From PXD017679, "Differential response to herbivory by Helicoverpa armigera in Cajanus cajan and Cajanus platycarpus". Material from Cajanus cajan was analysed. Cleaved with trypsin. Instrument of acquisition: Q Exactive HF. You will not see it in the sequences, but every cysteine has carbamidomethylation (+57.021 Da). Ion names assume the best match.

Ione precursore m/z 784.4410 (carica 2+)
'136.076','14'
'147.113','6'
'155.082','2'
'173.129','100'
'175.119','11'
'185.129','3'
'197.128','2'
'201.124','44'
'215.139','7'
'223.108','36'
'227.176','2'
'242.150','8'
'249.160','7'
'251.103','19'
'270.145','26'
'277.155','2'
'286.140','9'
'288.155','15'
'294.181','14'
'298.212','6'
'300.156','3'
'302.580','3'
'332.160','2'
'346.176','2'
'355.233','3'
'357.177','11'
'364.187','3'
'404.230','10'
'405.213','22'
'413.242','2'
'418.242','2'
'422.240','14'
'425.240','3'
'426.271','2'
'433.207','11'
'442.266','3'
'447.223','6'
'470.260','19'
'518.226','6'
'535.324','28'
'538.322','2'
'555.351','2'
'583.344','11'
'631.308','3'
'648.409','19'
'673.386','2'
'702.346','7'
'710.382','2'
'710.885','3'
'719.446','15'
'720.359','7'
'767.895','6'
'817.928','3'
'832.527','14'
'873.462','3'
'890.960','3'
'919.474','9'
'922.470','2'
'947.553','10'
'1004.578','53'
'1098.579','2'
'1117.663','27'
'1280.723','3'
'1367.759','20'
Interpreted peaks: imm(Y) 136.076; y1 147.113; a2 173.129; int(LA) 185.129; b2 201.124; int(SY-28) 223.108; int(LL) 227.176; int(LQ) 242.150; int(SY) 251.103; b3-18 270.145; y2-17 277.155; int(LGD) 286.140; b3 288.155; y2 294.181; int(LAL) 298.212; int(DLA) 300.156; int(SYL-18) 346.176; int(LLQ) 355.233; int(GDLA) 357.177; int(SYL) 364.187; y3-18 404.230; y3-17 405.213; int(DLAL) 413.242; y3 422.240; int(ALLQ) 426.271; b4-18 433.207; y4 535.324; y5 648.409; y6 719.446; y7 832.527; y8 947.553; y9 1004.578; y10 1117.663; y11 1280.723; y12 1367.759
Proposed sequence: TVSYLGDLALLQFK (confidence 99%)
Mods: none
Error: +1.1 ppm
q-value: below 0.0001
Source protein: V-type proton ATPase subunit a (KK1_021880, A0A151TMK3)
Organism: Cajanus cajan